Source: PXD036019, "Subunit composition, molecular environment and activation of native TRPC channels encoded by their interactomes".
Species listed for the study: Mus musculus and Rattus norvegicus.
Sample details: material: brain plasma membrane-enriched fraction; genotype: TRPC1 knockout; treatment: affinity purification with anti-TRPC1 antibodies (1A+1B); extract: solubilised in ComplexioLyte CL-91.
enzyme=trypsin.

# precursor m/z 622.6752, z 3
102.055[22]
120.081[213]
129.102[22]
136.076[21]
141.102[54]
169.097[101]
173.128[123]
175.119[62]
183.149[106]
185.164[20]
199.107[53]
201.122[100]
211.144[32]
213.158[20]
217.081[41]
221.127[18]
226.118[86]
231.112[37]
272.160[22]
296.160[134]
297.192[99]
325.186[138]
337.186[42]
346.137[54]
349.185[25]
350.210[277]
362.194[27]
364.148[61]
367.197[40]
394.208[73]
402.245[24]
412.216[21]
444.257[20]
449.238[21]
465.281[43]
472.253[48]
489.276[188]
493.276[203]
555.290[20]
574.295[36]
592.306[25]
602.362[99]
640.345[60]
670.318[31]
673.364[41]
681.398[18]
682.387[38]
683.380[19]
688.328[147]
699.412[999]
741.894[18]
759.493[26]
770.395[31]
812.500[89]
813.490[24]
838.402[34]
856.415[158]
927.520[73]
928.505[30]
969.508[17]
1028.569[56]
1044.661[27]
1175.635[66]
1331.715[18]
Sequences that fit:
1. [+27.9949]-VAPAPAGVFTDIPISNIR (confidence 0.85)
Chemical formula: C85H136N22O25; Mass error: -0.5 ppm; Protein match: Dihydrolipoyllysine-residue acetyltransferase component of pyruvate dehydrogenase complex, mitochondrial (Dlat, Q8BMF4); Location: 407-424; Precursor neutral mass: 1865.004 Da; Order taken from the database: V1-A2, P5-A6, N16-I17
Ions assigned: 175.119 (y1), 402.245 (y3), 489.276 (y4), 602.362 (y5), 699.412 (y6), 350.210 (y6++), 812.500 (y7), 927.520 (y8), 1028.569 (y9), 1175.635 (y10), 1331.715 (y12), 199.107 (b2), 296.160 (b3), 367.197 (b4), 592.306 (b7), 472.253 (y4-NH3), 681.398 (y6-H2O), 682.387 (y6-NH3), 741.894 (y14-NH3++), 349.185 (b4-H2O), 574.295 (b7-H2O), 673.364 (b8-H2O), 141.102 (int AP-CO), 169.097 (int AP), 173.128 (int IS-CO), 183.149 (int IP-CO), 201.122 (int IS), 211.144 (int IP), 217.081 (int TD), 226.118 (int PAG), 325.186 (int PAGV), 337.186 (int APAP), 346.137 (int FTD-H2O), 364.148 (int FTD), 394.208 (int PAPAG), 412.216 (int PISN), 493.276 (int PAPAGV), 120.081 (F immonium), 683.380 (y6-NH3 iso1), 813.490 (y7 iso1)